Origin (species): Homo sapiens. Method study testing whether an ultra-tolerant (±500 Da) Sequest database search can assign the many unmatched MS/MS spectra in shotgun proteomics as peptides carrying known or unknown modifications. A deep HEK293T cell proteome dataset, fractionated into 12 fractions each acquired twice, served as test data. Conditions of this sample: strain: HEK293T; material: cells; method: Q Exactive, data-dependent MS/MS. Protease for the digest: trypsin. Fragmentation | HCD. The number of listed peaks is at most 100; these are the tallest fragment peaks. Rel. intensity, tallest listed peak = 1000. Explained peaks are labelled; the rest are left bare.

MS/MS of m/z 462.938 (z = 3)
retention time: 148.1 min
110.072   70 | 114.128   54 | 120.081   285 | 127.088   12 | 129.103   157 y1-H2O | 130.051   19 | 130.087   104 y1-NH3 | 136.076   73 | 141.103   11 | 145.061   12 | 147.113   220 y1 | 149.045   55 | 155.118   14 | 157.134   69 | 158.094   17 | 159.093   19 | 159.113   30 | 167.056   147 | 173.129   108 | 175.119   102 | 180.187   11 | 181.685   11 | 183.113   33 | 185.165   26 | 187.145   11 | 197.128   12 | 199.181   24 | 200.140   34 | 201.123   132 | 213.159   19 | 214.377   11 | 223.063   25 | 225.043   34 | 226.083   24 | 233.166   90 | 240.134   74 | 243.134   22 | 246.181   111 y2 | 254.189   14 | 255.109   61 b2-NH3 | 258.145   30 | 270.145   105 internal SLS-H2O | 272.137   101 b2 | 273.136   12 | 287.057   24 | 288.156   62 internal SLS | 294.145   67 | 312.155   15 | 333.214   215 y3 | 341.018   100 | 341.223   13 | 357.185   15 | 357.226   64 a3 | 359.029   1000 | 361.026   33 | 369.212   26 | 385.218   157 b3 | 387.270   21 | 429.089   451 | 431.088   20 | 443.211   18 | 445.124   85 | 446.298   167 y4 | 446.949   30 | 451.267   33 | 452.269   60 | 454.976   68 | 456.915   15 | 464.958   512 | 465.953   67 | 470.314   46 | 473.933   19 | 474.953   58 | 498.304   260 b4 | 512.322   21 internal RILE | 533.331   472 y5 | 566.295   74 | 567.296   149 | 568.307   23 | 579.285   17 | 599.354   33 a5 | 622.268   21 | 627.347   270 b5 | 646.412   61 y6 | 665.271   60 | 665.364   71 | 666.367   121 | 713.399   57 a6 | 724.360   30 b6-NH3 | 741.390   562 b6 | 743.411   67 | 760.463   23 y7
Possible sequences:
1. DRILENISLSVK | very strong
Modifications: none
Matched intensity: 39%
Bond coverage: 10 of 11
Protein match: Pleckstrin homology domain-containing family M member 2 (PLEKHM2, Q8IWE5)
Location: 8-19
Measured neutral mass: 1385.792 Da